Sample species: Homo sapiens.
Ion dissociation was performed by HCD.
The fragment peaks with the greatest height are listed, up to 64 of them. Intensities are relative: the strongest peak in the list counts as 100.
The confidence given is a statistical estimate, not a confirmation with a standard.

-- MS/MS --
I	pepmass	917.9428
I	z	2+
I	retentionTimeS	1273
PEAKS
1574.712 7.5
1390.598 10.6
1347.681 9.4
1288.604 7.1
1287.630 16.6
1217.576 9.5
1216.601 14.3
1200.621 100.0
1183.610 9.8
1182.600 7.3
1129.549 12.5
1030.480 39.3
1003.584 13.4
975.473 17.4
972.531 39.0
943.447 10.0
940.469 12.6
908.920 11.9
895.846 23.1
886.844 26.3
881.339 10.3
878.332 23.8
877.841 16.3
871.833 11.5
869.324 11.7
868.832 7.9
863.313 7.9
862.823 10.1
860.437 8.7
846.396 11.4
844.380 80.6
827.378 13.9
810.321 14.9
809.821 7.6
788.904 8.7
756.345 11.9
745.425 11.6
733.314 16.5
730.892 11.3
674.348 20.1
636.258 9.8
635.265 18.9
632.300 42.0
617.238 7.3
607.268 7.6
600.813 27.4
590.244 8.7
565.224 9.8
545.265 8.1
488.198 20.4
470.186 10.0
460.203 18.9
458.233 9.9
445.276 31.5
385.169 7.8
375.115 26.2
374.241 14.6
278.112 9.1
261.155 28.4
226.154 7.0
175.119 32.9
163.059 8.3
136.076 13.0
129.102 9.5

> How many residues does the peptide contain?
It contains 18 residues.

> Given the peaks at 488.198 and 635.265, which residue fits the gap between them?
Here the gap is 147.067, a match for phenylalanine (F) with its residue mass of 147.068.

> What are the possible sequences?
{"SGDDLFPKDDKGN[+0.9840]AIGGK": 0.99}

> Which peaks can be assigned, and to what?
m/z 129.102: y1-H2O
m/z 261.155: y3
m/z 374.241: y4
m/z 375.115: b4
m/z 445.276: y5
m/z 460.203: a5
m/z 470.186: b5-H2O
m/z 488.198: b5
m/z 600.813: y12²⁺
m/z 607.268: a6
m/z 635.265: b6
m/z 674.348: y13²⁺
m/z 730.892: y14²⁺
m/z 745.425: y8
m/z 860.437: y9
m/z 975.473: y10
m/z 1182.600: y12-H2O
m/z 1183.610: y12-NH3
m/z 1200.621: y12
m/z 1347.681: y13
m/z 1390.598: b13
m/z 1574.712: b15

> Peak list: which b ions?
b4, b5, b6, b13 and b15.

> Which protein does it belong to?
Aldo-keto reductase family 1 member B10 (AKR1B10, O60218), residues 118 to 135.